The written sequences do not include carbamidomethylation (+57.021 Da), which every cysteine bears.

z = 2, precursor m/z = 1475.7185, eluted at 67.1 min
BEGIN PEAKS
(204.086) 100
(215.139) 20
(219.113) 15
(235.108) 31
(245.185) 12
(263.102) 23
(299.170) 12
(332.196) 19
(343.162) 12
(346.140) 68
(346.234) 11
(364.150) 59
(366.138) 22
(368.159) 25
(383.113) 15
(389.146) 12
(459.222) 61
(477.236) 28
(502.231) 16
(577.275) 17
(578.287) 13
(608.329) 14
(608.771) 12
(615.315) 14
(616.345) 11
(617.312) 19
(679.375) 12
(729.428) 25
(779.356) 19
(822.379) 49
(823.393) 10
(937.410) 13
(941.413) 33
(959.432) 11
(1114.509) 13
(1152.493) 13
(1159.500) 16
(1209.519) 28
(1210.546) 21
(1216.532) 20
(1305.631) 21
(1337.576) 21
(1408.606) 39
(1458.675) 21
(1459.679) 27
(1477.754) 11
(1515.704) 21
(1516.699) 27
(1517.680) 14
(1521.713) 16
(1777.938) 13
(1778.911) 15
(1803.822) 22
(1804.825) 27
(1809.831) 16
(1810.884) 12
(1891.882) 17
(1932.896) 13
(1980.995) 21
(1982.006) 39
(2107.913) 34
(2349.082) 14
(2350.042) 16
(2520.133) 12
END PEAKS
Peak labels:
y7 822.379
y8 937.410
y10 1152.493
y11 1209.519
y12 1337.576
y13 1408.606
y14 1521.713
y17 1803.822
y20 2107.913
y23 2349.082
b2 219.113
b3 332.196
b8 729.428
NAL internal 299.170
CVE internal 389.146
y17 isotope 1804.825
Match: FALVGIGAIGCSPNALAQGSQDGTTCVER selected as M+1, 0.90
Modified residues: only the fixed ones | Formula: C123H201N37O43S2 | Calculated mass: 2948.4120 Da | Matched intensity: 25% | Observed mass: 2949.422 Da (M+1 peak) | Stretches of unproven order: F1-A2, V4-I6, G7-A8, G10-S12, P13-A15, S20-Q21, G23-R29

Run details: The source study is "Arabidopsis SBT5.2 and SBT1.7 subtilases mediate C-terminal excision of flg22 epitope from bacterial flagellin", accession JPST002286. The sample: organism: Arabidopsis thaliana; strain: Columbia; material: leaf apoplastic fluid; genotype: wild type; extract: Lys-C/trypsin digest. Enzymatic digestion was performed using trypsin. These are HCD spectra acquired on Q Exactive.